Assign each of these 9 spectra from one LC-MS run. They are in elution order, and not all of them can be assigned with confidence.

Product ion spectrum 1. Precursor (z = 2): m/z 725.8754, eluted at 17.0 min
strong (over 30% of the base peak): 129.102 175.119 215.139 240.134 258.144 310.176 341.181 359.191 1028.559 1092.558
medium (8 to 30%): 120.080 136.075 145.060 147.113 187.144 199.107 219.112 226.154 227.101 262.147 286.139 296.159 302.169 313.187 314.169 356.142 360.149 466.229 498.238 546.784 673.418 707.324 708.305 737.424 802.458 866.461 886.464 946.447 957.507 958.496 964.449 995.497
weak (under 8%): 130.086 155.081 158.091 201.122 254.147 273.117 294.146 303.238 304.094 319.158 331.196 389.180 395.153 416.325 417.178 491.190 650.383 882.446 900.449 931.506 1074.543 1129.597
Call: GSLTPEESTM(ox)LK(me)K
Confidence in the match: 85%
PTMs: oxidation on M10 and methylation on K12
Backbone bonds with an ion: 8 of 12
Measured neutral mass: 1449.736 Da
Assigned peaks: y1 at 147.113, y5 at 650.383, y6 at 737.424, y7 at 866.461, y8 at 995.497, y9 at 1092.558, y9^2+ at 546.784, b2 at 145.060, b3 at 258.144, b4 at 359.191, y1-18 at 129.102, y1-17 at 130.086, y6-64 at 673.418, y8-64 at 931.506, y9-64 at 1028.559, y9-18 at 1074.543, b3-18 at 240.134, b4-18 at 341.181, a4 at 331.196, internal-SLT at 302.169, internal-PEE at 356.142

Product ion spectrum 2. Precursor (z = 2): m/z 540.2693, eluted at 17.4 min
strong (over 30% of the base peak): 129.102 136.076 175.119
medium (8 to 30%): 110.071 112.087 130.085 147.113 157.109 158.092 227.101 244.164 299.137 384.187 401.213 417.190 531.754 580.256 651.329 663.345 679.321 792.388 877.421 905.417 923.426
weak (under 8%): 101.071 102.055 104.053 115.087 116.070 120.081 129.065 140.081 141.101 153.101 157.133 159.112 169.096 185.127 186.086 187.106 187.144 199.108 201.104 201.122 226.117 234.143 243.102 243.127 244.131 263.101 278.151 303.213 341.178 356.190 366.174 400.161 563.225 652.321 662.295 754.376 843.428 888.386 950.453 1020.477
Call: not identified
Measured neutral mass: 1078.524 Da

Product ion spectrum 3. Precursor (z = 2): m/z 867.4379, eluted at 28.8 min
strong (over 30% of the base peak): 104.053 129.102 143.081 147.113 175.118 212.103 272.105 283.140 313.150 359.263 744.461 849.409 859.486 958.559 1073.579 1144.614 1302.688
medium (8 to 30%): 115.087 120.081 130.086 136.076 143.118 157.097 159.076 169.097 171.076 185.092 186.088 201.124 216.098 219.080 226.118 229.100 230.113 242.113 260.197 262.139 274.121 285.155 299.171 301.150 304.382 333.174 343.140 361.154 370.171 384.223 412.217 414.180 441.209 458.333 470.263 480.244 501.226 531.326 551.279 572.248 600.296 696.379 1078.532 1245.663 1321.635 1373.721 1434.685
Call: SPGAVNESAQQIAFADK as its M+1 isotope
Confidence in the match: 90%
PTMs: none
Backbone bonds with an ion: 9 of 16
Measured neutral mass: 1732.861 Da (M+1 peak)
Assigned peaks: y1 at 147.113, y2 at 262.139, y3 at 333.174, y4 at 480.244, y5 at 551.279, y12 at 1321.635, b2 at 185.092, b3 at 242.113, b4 at 313.150, b5 at 412.217, y1-18 at 129.102, y1-17 at 130.086, a2 at 157.097, a4 at 285.155, a5 at 384.223, imm F at 120.081

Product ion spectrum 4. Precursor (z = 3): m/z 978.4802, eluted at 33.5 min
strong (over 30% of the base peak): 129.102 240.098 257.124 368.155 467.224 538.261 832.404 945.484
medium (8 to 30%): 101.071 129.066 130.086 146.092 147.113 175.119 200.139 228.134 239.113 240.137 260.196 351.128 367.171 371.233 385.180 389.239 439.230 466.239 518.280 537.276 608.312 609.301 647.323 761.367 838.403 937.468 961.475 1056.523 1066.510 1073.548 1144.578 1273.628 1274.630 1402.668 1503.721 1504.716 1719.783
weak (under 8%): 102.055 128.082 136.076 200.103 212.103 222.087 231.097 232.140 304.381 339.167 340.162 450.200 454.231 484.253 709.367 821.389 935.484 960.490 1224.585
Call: EQQVAATEVEKSETEEAQLANEEELK as its M+1 isotope
Confidence in the match: 90%
PTMs: none
Backbone bonds with an ion: 15 of 25
Measured neutral mass: 2932.419 Da (M+1 peak)
Assigned peaks: y1 at 147.113, y2 at 260.196, y3 at 389.239, y4 at 518.280, y5 at 647.323, y6 at 761.367, y7 at 832.404, y8 at 945.484, y9 at 1073.548, y9^2+ at 537.276, y10 at 1144.578, y11 at 1273.628, y12 at 1402.668, y13 at 1503.721, y15 at 1719.783, y22^2+ at 1224.585, y1-18 at 129.102, y1-17 at 130.086, y3-18 at 371.233, y9-17 at 1056.523, b2-18 at 240.098, b3-18 at 368.155, b4-18 at 467.224, b5-18 at 538.261, b6-18 at 609.301, b15-18^2+ at 821.389, a1 at 102.055, internal-AQ at 200.103, internal-QV-28 at 200.139, internal-QV at 228.134, internal-TE at 231.097, internal-QQ at 257.124, imm Q at 101.071, y11 iso1 at 1274.630, y13 iso1 at 1504.716

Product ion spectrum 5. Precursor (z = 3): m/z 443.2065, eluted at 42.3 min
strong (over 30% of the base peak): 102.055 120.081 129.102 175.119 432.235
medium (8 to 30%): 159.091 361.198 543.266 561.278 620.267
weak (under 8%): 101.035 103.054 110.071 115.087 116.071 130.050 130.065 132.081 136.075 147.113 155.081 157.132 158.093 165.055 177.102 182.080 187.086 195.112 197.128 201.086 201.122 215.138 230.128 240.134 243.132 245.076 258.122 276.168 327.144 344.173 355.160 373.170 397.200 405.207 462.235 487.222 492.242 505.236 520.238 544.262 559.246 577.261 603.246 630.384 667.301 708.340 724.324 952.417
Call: (carb)-GFKEDFEAWR
Confidence in the match: 85%
PTMs: carbamylation on the N-terminus
Backbone bonds with an ion: 8 of 9
Measured neutral mass: 1326.598 Da
Assigned peaks: y1 at 175.119, y2 at 361.198, y3 at 432.235, y4 at 561.278, y5 at 708.340, y7 at 952.417, b1 at 101.035, b4 at 505.236, b5 at 620.267, y1-17 at 158.093, y2-17 at 344.173, y4-18 at 543.266, b5-17 at 603.246, internal-EA at 201.086, internal-AW-28 at 230.128, internal-ED at 245.076, internal-AW at 258.122, internal-FK at 276.168, internal-KED-18 at 355.160, internal-KED at 373.170, internal-FKED at 520.238, imm E at 102.055, imm F at 120.081, imm W at 159.091

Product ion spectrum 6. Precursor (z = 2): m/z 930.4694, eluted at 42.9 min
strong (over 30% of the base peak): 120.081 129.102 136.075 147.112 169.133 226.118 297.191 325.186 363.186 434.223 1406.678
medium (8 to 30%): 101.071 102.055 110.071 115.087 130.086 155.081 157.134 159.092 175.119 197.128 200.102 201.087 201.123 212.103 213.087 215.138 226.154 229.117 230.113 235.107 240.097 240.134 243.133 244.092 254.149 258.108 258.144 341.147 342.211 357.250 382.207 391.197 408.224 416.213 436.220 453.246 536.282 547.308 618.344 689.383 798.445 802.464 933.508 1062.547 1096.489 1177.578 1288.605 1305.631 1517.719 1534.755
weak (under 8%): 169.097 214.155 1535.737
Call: AGPVQTQDEMLAAIASEK as its M+1 isotope
Confidence in the match: 99%
PTMs: none
Backbone bonds with an ion: 14 of 17
Measured neutral mass: 1858.924 Da (M+1 peak)
Assigned peaks: y1 at 147.112, y3 at 363.186, y4 at 434.223, y5 at 547.308, y6 at 618.344, y7 at 689.383, y8 at 802.464, y9 at 933.508, y10 at 1062.547, y11 at 1177.578, y12 at 1305.631, y13 at 1406.678, b3 at 226.118, b4 at 325.186, b5 at 453.246, y1-18 at 129.102, y1-17 at 130.086, y2-18 at 258.144, y4-18 at 416.213, y12-17 at 1288.605, y14-17 at 1517.719, b5-17 at 436.220, b6-18 at 536.282, a2 at 101.071, a4 at 297.191, internal-GP at 155.081, internal-PV-28 at 169.133, internal-PV at 197.128, internal-QT-18 at 212.103, internal-QT at 230.113, internal-QD at 244.092, internal-GPV at 254.149, internal-GPVQ at 382.207, imm E at 102.055

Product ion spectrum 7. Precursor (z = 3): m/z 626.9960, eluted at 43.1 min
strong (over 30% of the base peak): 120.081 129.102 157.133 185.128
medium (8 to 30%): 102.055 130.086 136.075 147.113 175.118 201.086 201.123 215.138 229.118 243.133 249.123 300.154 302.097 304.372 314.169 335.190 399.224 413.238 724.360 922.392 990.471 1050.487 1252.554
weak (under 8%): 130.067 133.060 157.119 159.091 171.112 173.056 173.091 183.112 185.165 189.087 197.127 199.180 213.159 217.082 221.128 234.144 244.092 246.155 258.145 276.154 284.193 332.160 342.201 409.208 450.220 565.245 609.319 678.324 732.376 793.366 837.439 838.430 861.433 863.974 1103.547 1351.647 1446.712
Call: LALDIVAMKEDIDDTSK as its M+2 isotope
Confidence in the match: 99%
PTMs: none
Backbone bonds with an ion: 13 of 16
Measured neutral mass: 1877.966 Da (M+2 peak)
Assigned peaks: y1 at 147.113, y2 at 234.144, y3 at 335.190, y4 at 450.220, y5 at 565.245, y6 at 678.324, y7 at 793.366, y8 at 922.392, y9 at 1050.487, y11 at 1252.554, y12 at 1351.647, b2 at 185.128, b4 at 413.238, y1-18 at 129.102, y1-17 at 130.086, y13-18 at 1446.712, y13-17^2+ at 724.360, a2 at 157.133, internal-VA at 171.112, internal-IV-28 at 185.165, internal-TS at 189.087, internal-LD-28 at 201.123, internal-IV at 213.159, internal-DT at 217.082, internal-LD at 229.118, internal-KE at 258.145, internal-ALD at 300.154, internal-LDI at 342.201, internal-DIVA at 399.224, imm E at 102.055

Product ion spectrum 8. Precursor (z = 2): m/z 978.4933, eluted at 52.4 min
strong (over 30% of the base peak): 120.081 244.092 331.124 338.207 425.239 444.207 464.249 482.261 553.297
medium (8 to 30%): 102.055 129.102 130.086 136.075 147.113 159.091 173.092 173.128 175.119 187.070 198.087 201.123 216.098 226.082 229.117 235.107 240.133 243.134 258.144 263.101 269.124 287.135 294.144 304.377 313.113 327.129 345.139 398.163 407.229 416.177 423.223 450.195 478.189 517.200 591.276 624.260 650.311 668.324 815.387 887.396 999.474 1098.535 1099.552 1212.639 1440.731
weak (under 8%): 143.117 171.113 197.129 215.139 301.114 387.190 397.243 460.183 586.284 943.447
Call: NDTALDLIVINDAYFEK as its M+2 isotope
Confidence in the match: 60%
Measured neutral mass: 1954.972 Da (M+2 peak)
Assigned peaks: y1 at 147.113, y3 at 423.223, y4 at 586.284, y8 at 999.474, y9 at 1098.535, b3 at 331.124, y1-18 at 129.102, y1-17 at 130.086, y2-18 at 258.144, b3-18 at 313.113, internal-NDA at 301.114, imm E at 102.055, imm F at 120.081, imm Y at 136.075

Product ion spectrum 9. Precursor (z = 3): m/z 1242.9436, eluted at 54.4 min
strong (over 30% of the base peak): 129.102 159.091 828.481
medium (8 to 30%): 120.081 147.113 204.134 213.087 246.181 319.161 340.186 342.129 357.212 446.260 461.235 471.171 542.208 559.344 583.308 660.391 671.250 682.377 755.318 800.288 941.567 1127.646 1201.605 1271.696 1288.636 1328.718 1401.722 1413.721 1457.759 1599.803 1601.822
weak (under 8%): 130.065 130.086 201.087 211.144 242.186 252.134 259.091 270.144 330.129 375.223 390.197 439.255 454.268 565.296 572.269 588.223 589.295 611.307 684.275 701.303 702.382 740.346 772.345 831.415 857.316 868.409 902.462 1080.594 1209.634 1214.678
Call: VK(me)PVEVGD(me)EVEGFWPDEEAEEGGTWLPATVAEVK
Confidence in the match: 10%
Next best: VK(me)PVE(me)VGDEVEGFWPDEEAEEGGTWLPATVAEVK 5%; VK(me)PVEVGDE(me)VEGFWPDEEAEEGGTWLPATVAEVK 5%
The site of the modification is ambiguous.
Measured neutral mass: 3725.809 Da
Assigned peaks, assuming the first: y1 at 147.113, y2 at 246.181, y3 at 375.223, y4 at 446.260, y11 at 1214.678, y12 at 1271.696, y13 at 1328.718, y14 at 1457.759, b2 at 242.186, b10 at 1080.594, b11 at 1209.634, b13 at 1413.721, b14 at 1599.803, y1-18 at 129.102, y1-17 at 130.086, y3-18 at 357.212, b4-17^2+ at 211.144, internal-PAT-18 at 252.134, internal-PAT at 270.144, internal-EEA at 330.129, internal-PDE at 342.129, internal-PDEE at 471.171, internal-PDEEA at 542.208, internal-PVEVGD(me) at 611.307, internal-PDEEAE at 671.250, imm F at 120.081, imm W at 159.091

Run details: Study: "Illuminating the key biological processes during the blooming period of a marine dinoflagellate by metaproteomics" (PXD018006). The sample originates from Prorocentrum donghaiense. Trypsin digestion, Strata-X C18 desalting, high-pH reversed-phase fractionation into 10 fractions, each analysed twice by nano-LC-MS/MS on a Q Exactive HF, data-dependent top-30 acquisition, label-free. Sample conditions: material: cells (field phytoplankton); setting: coastal sea, dinoflagellate bloom area; extract: tryptic peptides, high-pH reversed-phase fraction. Cleavage enzyme: trypsin. Peptides were fragmented with HCD and the spectra were recorded on Q Exactive HF.